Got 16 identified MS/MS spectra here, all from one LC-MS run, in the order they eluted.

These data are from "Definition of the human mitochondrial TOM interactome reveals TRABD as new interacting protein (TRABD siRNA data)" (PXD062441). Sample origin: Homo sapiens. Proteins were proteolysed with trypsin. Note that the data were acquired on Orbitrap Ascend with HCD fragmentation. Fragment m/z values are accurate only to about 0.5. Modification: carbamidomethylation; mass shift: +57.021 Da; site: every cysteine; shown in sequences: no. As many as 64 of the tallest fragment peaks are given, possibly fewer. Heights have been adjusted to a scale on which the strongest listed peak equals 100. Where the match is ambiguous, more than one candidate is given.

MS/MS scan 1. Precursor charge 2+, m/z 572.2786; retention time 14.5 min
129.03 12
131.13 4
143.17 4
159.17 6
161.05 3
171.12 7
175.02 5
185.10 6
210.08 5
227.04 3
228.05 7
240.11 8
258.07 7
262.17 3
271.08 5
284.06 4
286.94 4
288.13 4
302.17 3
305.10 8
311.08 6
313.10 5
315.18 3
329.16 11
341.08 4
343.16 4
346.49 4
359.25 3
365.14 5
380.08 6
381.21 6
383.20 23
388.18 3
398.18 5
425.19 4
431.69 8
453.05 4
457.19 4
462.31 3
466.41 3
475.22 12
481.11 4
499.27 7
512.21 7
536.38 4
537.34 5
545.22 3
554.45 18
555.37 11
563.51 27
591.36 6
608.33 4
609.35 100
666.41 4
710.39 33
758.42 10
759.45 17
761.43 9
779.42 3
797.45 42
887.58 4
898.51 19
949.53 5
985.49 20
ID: ASSTSTPEPTR[Label:13C(6)15N(4)]
Confidence: 0.99
Next best: n/a
Chemical formula: C39[13C]6H76N10[15N]4O20
Mass error: -1.4 ppm
Share of listed intensity explained: 54%
Measured neutral mass: 1142.543 Da
Interpreted peaks:
  185.10 y1
  383.20 y3
  512.21 y4
  609.35 y5
  710.39 y6
  797.45 y7
  898.51 y8
  985.49 y9
  159.17 b2
  761.43 b8
  591.36 y5-H2O
  779.42 y7-H2O
  228.05 b3-H2O
  329.16 b4-H2O
  131.13 a2
  563.51 parent-H2O++

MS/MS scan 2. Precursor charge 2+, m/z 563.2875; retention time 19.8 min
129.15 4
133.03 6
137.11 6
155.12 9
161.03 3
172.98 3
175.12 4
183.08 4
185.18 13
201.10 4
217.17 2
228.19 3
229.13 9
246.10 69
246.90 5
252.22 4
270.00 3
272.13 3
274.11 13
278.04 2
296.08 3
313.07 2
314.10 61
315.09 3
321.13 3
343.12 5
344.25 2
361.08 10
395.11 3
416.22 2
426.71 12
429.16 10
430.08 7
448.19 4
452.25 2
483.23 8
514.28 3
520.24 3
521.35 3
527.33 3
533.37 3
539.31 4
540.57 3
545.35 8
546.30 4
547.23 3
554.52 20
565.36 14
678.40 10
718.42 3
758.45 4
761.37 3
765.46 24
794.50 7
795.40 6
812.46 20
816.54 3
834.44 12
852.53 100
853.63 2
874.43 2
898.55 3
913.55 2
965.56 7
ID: CLSSLK[Label:13C(6)15N(2)]DER[Label:13C(6)15N(4)]
Confidence: 0.99
Next best: n/a
Chemical formula: C32[13C]12H78N8[15N]6O17S
Mass error: -0.9 ppm
Share of listed intensity explained: 72%
Measured neutral mass: 1124.560 Da
Interpreted peaks:
  185.18 y1
  314.10 y2
  429.16 y3
  565.36 y4
  678.40 y5
  765.46 y6
  852.53 y7
  426.71 y7++
  965.56 y8
  274.11 b2
  361.08 b3
  448.19 b4
  812.46 b7
  296.08 y2-H2O
  834.44 y7-H2O
  343.12 b3-H2O
  794.50 b7-H2O
  133.03 a1
  246.10 a2
  554.52 parent-H2O++
  853.63 y7 M+1

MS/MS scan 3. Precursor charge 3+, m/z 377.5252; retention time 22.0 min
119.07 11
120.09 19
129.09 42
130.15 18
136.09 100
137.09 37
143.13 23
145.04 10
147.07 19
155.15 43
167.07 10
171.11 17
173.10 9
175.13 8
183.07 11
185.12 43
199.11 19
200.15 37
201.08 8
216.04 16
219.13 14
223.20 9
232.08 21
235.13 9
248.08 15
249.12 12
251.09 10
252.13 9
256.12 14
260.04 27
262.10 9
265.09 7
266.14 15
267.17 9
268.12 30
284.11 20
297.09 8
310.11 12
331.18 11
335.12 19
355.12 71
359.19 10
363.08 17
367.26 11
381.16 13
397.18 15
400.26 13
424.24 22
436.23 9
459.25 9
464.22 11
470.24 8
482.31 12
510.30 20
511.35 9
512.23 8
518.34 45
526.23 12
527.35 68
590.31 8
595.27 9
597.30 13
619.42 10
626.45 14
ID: K[Label:13C(6)15N(2)]EDMTYAVR[Label:13C(6)15N(4)]
Confidence: 0.99
Next best: n/a
Chemical formula: C35[13C]12H77N7[15N]6O16S
Mass error: -1.7 ppm
Share of listed intensity explained: 29%
Measured neutral mass: 1129.554 Da
Interpreted peaks:
  185.12 y1
  284.11 y2
  355.12 y3
  518.34 y4
  619.42 y5
  310.11 y5++
  266.14 b2
  381.16 b3
  424.24 b7++ or y7-H2O++
  136.09 Y immonium

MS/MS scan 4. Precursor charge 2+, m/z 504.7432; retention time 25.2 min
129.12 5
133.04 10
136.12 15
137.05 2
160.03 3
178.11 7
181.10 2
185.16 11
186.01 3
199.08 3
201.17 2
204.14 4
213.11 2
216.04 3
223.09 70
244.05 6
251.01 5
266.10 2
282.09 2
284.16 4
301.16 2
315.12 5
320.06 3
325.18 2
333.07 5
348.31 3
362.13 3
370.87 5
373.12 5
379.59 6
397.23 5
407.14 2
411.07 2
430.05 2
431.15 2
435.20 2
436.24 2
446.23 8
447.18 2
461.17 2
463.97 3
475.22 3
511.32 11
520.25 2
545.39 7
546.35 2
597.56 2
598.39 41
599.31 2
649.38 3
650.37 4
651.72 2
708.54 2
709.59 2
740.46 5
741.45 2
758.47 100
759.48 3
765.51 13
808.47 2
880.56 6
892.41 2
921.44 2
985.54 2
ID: SYCSNLVR[Label:13C(6)15N(4)]
Confidence: 0.99
Next best: n/a
Chemical formula: C35[13C]6H67N9[15N]4O14S
Mass error: -1.5 ppm
Share of listed intensity explained: 61%
Measured neutral mass: 1007.472 Da
Interpreted peaks:
  185.16 y1
  284.16 y2
  397.23 y3
  511.32 y4
  598.39 y5
  758.47 y6
  921.44 y7
  251.01 b2
  740.46 y6-H2O
  223.09 a2
  136.12 Y immonium
  599.31 y5 M+1
  741.45 y6-H2O M+1
  759.48 y6 M+1

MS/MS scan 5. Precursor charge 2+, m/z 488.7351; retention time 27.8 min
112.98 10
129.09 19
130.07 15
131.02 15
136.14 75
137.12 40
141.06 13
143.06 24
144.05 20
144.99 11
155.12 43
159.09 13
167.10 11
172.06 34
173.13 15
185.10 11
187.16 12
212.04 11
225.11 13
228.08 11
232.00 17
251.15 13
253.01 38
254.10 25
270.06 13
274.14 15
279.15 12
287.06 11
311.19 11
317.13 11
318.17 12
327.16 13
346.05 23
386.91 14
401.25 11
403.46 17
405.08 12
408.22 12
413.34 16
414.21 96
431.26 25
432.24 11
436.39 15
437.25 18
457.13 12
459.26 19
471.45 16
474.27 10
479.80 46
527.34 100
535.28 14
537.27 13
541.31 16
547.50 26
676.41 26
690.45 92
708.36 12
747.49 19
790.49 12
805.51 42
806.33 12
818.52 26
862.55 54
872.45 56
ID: NGDYLCVK[Label:13C(6)15N(2)]
Confidence: 0.99
Next best: n/a
Chemical formula: C35[13C]6H65N9[15N]2O14S
Mass error: -1.9 ppm
Share of listed intensity explained: 42%
Measured neutral mass: 975.456 Da
Interpreted peaks:
  155.12 y1
  414.21 y3
  527.34 y4
  690.45 y5
  805.51 y6
  403.46 y6++
  862.55 y7
  172.06 b2
  287.06 b3
  270.06 b3-NH3
  479.80 parent-H2O++
  136.14 Y immonium
  806.33 y6 M+1

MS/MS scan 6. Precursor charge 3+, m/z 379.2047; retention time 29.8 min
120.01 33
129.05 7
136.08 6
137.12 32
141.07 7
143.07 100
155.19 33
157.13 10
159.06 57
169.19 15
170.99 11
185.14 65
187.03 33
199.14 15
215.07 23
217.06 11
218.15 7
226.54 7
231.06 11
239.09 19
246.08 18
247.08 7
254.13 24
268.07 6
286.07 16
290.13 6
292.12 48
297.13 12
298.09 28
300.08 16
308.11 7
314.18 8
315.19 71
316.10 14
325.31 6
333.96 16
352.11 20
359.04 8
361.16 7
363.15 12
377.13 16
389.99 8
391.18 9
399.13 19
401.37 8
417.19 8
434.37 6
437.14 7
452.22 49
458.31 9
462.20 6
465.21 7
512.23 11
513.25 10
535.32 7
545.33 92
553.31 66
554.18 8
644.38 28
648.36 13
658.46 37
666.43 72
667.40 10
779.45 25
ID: AVDALLTHCK[Label:13C(6)15N(2)]
Confidence: 0.99
Next best: n/a
Chemical formula: C42[13C]6H82N12[15N]2O15S
Mass error: -2.1 ppm
Share of listed intensity explained: 42%
Measured neutral mass: 1134.592 Da
Interpreted peaks:
  155.19 y1
  315.19 y2
  452.22 y3
  553.31 y4
  666.43 y5
  779.45 y6
  286.07 b3
  292.12 b6++
  137.12 y1-H2O
  297.13 y2-H2O
  535.32 y4-H2O
  648.36 y5-H2O
  143.07 a2
  333.96 y5++ or b7-H2O++
  554.18 y4 M+1
  667.40 y5 M+1

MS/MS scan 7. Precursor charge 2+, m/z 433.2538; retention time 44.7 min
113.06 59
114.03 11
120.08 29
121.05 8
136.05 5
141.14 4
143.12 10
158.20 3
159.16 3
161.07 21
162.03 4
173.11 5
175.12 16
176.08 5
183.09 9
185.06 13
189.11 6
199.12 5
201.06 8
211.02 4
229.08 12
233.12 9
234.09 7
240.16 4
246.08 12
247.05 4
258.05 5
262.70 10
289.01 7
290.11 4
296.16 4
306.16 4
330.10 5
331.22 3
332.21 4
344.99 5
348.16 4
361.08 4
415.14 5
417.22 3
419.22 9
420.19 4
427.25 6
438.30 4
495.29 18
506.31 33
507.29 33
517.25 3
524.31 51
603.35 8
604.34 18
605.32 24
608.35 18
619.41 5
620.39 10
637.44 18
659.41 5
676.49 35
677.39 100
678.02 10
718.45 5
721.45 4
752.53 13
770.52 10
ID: LDLPIER[Label:13C(6)15N(4)]
Confidence: 0.99
Next best: n/a
Chemical formula: C32[13C]6H66N6[15N]4O12
Mass error: -1.6 ppm
Share of listed intensity explained: 20%
Measured neutral mass: 864.493 Da
Interpreted peaks:
  185.06 y1
  427.25 y3
  524.31 y4
  262.70 y4++
  637.44 y5
  752.53 y6
  229.08 b2
  296.16 y2-H2O
  619.41 y5-H2O
  620.39 y5-NH3
  211.02 b2-H2O
  201.06 a2

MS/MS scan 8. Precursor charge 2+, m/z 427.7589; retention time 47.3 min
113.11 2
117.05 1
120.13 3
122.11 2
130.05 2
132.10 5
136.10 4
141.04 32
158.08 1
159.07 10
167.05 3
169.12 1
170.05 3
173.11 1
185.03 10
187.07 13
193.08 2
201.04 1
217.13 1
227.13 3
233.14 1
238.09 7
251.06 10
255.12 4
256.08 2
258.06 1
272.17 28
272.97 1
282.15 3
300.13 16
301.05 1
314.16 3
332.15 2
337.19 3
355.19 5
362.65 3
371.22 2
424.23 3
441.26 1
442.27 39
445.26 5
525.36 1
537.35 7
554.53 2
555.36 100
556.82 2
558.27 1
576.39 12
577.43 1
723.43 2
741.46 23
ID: LWISVAR[Label:13C(6)15N(4)]
Confidence: 0.99
Next best: n/a
Chemical formula: C34[13C]6H65N7[15N]4O9
Mass error: -2.0 ppm
Share of listed intensity explained: 66%
Measured neutral mass: 853.503 Da
Interpreted peaks:
  185.03 y1
  355.19 y3
  442.27 y4
  555.36 y5
  741.46 y6
  371.22 y6++
  300.13 b2
  167.05 y1-H2O
  238.09 y2-H2O
  337.19 y3-H2O
  424.23 y4-H2O
  537.35 y5-H2O
  282.15 b2-H2O
  272.17 a2
  159.07 W immonium

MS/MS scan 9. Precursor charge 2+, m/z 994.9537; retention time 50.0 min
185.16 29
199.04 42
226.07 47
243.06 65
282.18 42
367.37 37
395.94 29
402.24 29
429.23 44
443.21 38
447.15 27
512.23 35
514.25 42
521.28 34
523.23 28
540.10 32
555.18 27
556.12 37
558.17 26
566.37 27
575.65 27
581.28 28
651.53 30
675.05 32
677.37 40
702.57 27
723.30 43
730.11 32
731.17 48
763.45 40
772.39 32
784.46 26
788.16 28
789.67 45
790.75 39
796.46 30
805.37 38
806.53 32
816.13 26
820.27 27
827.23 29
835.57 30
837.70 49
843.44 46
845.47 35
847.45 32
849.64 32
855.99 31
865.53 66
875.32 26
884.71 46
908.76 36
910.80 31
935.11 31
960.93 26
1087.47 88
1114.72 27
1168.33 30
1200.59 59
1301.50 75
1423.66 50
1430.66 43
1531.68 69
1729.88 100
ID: VCPTTETIYNDEFYTK[Label:13C(6)15N(2)]
Confidence: 0.90
Next best: n/a
Chemical formula: C82[13C]6H129N17[15N]2O31S
Mass error: -1.8 ppm
Share of listed intensity explained: 26%
Measured neutral mass: 1987.893 Da
Interpreted peaks:
  566.37 y4
  1087.47 y8
  1200.59 y9
  1301.50 y10
  651.53 y10++
  1430.66 y11
  1531.68 y12
  1729.88 y14
  865.53 y14++
  1423.66 b12
  402.24 y3-NH3

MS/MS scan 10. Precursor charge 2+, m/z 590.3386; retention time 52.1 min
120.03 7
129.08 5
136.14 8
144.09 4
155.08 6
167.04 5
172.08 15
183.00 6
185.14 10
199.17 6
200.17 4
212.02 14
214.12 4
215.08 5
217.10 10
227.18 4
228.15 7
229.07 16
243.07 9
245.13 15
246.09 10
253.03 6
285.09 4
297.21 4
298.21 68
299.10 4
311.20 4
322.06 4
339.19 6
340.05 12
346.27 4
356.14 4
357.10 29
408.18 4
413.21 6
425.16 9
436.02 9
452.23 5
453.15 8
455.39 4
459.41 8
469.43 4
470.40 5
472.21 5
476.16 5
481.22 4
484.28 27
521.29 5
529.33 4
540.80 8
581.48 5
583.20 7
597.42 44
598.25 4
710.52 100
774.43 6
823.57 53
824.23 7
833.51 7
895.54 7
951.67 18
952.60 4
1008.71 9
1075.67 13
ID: NGGQILIADLR[Label:13C(6)15N(4)]
Confidence: 0.99
Next best: n/a
Chemical formula: C44[13C]6H88N12[15N]4O16
Mass error: -1.7 ppm
Share of listed intensity explained: 66%
Measured neutral mass: 1178.663 Da
Interpreted peaks:
  185.14 y1
  298.21 y2
  413.21 y3
  484.28 y4
  597.42 y5
  710.52 y6
  823.57 y7
  951.67 y8
  1008.71 y9
  172.08 b2
  229.07 b3
  357.10 b4
  583.20 b6
  167.04 y1-H2O
  155.08 b2-NH3
  212.02 b3-NH3
  339.19 b4-H2O
  340.05 b4-NH3
  452.23 b5-H2O
  453.15 b5-NH3
  144.09 a2
  581.48 parent-H2O++
  598.25 y5 M+1
  952.60 y8 M+1

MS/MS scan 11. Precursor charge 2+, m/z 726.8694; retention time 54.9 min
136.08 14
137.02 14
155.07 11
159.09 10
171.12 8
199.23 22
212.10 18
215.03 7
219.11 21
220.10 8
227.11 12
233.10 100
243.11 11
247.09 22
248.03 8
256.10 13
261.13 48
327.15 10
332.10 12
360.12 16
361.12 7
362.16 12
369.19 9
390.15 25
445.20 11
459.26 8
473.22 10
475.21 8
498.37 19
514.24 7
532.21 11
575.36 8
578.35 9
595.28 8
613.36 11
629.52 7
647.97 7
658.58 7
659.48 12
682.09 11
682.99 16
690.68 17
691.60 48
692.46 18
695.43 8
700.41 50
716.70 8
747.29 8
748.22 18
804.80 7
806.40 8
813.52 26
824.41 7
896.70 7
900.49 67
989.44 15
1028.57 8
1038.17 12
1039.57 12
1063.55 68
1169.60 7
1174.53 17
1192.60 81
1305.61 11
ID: FLEYSISDEITK[Label:13C(6)15N(2)]
Confidence: 0.99
Next best: n/a
Chemical formula: C60[13C]6H101N11[15N]2O23
Mass error: -2.3 ppm
Share of listed intensity explained: 55%
Measured neutral mass: 1451.724 Da
Interpreted peaks:
  155.07 y1
  256.10 y2
  369.19 y3
  498.37 y4
  613.36 y5
  700.41 y6
  813.52 y7
  900.49 y8
  1063.55 y9
  532.21 y9++
  1192.60 y10
  1305.61 y11
  261.13 b2
  390.15 b3
  595.28 y5-H2O
  1174.53 y10-H2O
  243.11 b2-H2O
  233.10 a2
  362.16 a3
  1169.60 a10
  136.08 Y immonium

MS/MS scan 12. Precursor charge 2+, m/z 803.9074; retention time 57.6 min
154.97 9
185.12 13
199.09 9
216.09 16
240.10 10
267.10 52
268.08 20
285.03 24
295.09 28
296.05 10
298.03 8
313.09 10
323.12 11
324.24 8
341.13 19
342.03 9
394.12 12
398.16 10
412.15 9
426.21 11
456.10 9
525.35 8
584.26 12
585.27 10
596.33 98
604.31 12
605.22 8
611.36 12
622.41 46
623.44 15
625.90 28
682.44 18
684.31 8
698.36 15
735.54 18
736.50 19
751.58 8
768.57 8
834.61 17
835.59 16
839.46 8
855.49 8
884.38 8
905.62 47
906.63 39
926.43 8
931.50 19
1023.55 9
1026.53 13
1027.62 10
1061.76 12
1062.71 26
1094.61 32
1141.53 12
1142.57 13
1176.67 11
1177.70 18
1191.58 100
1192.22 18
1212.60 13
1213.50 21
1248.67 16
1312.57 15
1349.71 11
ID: NTSLPPLWSPEAER[Label:13C(6)15N(4)]
Confidence: 0.99
Next best: n/a
Chemical formula: C65[13C]6H109N15[15N]4O23
Mass error: -1.5 ppm
Share of listed intensity explained: 29%
Measured neutral mass: 1605.800 Da
Interpreted peaks:
  185.12 y1
  611.36 y5
  698.36 y6
  884.38 y7
  1094.61 y9
  1191.58 y10
  596.33 y10++
  216.09 b2
  199.09 b2-NH3
  285.03 b3-H2O
  398.16 b4-H2O

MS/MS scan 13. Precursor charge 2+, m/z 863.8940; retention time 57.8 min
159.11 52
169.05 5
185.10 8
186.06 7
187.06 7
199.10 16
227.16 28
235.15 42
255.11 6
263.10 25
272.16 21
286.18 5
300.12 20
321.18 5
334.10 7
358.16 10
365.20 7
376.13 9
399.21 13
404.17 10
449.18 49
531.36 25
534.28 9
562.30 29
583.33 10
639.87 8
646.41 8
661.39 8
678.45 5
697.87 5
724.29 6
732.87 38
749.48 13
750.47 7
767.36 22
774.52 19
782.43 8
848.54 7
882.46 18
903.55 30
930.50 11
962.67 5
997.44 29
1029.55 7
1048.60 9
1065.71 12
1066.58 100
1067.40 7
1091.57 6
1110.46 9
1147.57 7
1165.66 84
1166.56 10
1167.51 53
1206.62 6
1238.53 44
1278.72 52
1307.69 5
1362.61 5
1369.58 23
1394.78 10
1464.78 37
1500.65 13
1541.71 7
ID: LLMMAGIDDCYTSAR[Label:13C(6)15N(4)]
Confidence: 0.98
Next best: n/a
Chemical formula: C65[13C]6H117N15[15N]4O24S3
Mass error: -1.7 ppm
Share of listed intensity explained: 23%
Measured neutral mass: 1725.773 Da
Interpreted peaks:
  185.10 y1
  767.36 y6
  882.46 y7
  997.44 y8
  1110.46 y9
  1167.51 y10
  1238.53 y11
  1369.58 y12
  1500.65 y13
  227.16 b2
  358.16 b3
  199.10 a2

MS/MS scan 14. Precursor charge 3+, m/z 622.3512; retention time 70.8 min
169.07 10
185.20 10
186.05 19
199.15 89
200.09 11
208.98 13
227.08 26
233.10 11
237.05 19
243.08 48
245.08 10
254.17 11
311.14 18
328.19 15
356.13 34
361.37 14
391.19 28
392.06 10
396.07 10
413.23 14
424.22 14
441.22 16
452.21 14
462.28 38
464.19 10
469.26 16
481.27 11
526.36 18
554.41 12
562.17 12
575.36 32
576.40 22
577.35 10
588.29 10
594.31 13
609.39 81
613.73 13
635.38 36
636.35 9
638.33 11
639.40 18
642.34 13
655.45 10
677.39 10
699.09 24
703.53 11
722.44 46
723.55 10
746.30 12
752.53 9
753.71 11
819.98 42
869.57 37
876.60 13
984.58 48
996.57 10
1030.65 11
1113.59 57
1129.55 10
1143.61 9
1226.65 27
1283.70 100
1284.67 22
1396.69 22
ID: LLGGQIGLEDFIFAHVK[Label:13C(6)15N(2)]
Confidence: 0.95
Next best: LLGGQLGLEDFIFAHVK[Label:13C(6)15N(2)], probability 0.05
Leucine and isoleucine cannot be told apart here.
Chemical formula: C82[13C]6H137N19[15N]2O23
Mass error: -1.1 ppm
Share of listed intensity explained: 61%
Measured neutral mass: 1864.032 Da
Interpreted peaks for the leading candidate:
  254.17 y2
  391.19 y3
  462.28 y4
  609.39 y5
  722.44 y6
  869.57 y7
  984.58 y8
  1113.59 y9
  1226.65 y10
  613.73 y10++
  1283.70 y11
  642.34 y11++
  1396.69 y12
  699.09 y12++
  819.98 y15++
  876.60 y16++
  227.08 b2
  469.26 b5
  639.40 b7
  752.53 b8
  441.22 b9++
  996.57 b10
  1143.61 b11
  452.21 b5-NH3
  199.15 a2
  554.41 a6
  392.06 y3 M+1
  723.55 y6 M+1
  1284.67 y11 M+1

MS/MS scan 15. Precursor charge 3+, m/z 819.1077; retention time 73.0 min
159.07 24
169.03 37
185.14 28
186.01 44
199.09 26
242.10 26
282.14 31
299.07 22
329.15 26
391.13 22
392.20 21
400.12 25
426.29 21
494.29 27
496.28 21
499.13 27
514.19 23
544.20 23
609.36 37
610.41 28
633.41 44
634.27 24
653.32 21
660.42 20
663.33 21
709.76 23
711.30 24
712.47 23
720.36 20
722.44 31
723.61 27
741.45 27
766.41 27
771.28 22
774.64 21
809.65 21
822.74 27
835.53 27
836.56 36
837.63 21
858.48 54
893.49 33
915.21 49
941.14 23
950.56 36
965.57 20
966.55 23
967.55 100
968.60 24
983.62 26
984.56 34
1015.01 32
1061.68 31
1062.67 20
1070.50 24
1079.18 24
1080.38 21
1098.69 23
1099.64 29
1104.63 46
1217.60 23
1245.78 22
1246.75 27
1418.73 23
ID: GQIQEAIALINSLHPELLDTNR[Label:13C(6)15N(4)]
Confidence: 0.99
Next best: n/a
Chemical formula: C100[13C]6H177N27[15N]4O35
Mass error: -3.8 ppm
Share of listed intensity explained: 39%
Measured neutral mass: 2454.301 Da
Interpreted peaks:
  185.14 y1
  400.12 y3
  741.45 y6
  967.55 y8
  1104.63 y9
  1217.60 y10
  653.32 y11++
  1418.73 y12
  709.76 y12++
  766.41 y13++
  915.21 y16++
  950.56 y17++
  1015.01 y18++
  186.01 b2
  169.03 b2-NH3
  722.44 b7-H2O
  282.14 b3-NH3 or y2-NH3
  299.07 y2 or b3
  609.36 b6-H2O or y10++
  1079.18 y19++ or b20++
  968.60 y8 M+1

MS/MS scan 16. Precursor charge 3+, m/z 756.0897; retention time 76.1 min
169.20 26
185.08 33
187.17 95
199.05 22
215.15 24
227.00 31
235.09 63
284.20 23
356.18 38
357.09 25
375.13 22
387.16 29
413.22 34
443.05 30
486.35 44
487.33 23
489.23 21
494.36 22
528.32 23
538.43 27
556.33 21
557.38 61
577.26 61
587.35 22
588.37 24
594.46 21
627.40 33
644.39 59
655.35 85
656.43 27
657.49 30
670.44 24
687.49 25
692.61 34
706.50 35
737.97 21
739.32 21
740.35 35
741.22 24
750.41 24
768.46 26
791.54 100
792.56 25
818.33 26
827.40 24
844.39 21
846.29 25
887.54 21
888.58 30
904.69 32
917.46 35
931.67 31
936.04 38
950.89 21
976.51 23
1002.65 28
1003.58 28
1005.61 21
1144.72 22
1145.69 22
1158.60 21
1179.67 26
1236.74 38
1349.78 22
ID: VYPEESLVIGSSTLFSALLIK
Confidence: 0.99
Next best: n/a
Chemical formula: C106H172N22O32
Mass error: -1.6 ppm
Share of listed intensity explained: 38%
Measured neutral mass: 2265.247 Da
Interpreted peaks:
  187.17 y3++
  486.35 y4
  557.38 y5
  644.39 y6
  791.54 y7
  904.69 y8
  1005.61 y9
  1179.67 y11
  1236.74 y12
  1349.78 y13
  1002.65 y19++
  489.23 b4
  818.33 b7
  917.46 b8
  627.40 y6-NH3
  887.54 y8-NH3
  235.09 a2
  750.41 parent-H2O+++
  792.56 y7 M+1